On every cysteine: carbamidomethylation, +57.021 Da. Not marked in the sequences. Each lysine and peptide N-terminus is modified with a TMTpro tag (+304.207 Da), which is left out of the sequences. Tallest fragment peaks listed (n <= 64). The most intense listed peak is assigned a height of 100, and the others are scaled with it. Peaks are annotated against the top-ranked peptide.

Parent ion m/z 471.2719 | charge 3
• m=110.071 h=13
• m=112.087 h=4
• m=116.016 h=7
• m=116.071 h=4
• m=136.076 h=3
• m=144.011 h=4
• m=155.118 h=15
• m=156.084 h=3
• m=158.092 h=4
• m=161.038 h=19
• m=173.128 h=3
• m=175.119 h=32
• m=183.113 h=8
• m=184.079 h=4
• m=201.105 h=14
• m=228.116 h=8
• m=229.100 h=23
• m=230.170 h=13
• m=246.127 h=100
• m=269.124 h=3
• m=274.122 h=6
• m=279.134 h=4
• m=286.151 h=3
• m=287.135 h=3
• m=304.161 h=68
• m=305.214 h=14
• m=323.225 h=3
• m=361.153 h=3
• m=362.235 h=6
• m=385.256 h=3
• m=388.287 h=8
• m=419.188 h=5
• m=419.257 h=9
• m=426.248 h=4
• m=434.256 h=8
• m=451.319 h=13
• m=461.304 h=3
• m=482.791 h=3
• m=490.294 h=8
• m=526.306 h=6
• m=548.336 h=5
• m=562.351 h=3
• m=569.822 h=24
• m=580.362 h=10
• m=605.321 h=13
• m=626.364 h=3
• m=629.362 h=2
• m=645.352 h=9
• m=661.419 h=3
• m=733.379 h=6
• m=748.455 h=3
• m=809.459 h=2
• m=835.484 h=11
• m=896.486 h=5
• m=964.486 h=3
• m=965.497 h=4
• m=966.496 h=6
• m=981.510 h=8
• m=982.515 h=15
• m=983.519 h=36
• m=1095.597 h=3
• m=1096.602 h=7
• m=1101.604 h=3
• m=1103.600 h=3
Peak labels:
305.214 → tag ion
419.257 → b1
451.319 → y1
490.294 → b2
562.351 → y2-H2O
580.362 → y2
605.321 → b3
661.419 → y3-H2O
733.379 → b4
Best match: NADQVEK 90%
Mods: only the fixed ones | Molecular formula: C48[13C]14H104N12[15N]4O20 | Theoretical neutral mass: 1410.7964 Da | Mass error: -1.8 ppm | Explained intensity: 12% | From protein: Periplakin (PPL, O60437) | Species: Homo sapiens | Order not shown by the fragments: none

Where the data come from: The sample comes from Homo sapiens. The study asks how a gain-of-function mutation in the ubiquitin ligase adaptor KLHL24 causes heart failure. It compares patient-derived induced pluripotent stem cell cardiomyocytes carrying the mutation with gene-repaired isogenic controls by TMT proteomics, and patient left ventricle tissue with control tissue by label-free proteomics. Proteins were proteolysed with trypsin. Instrument: Orbitrap Exploris 480 (fragmentation by HCD).